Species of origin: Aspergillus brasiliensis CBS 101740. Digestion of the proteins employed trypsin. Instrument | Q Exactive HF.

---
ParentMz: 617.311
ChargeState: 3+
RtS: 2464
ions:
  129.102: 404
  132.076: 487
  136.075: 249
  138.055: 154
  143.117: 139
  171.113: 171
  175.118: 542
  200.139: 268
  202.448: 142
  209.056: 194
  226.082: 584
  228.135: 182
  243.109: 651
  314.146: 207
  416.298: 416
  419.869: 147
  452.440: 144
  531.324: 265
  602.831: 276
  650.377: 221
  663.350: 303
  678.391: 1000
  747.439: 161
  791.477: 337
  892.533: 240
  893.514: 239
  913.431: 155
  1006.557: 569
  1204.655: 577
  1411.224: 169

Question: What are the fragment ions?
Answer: 678.391 = y5, 243.109 = b2, 226.082 = b2-NH3, 1204.655 = y10, 1006.557 = y8, 175.118 = y1, 416.298 = y3, 791.477 = y6, 602.831 = y10++, 200.139 = y3-NH3++, 531.324 = y4, 892.533 = y7, 314.146 = b3

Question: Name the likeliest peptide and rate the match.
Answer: NQAAM(+15.99)NPTNTIFDIKR
Match probability: 99%

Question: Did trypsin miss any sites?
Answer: Yes, 1; the enzyme did not cut after K15.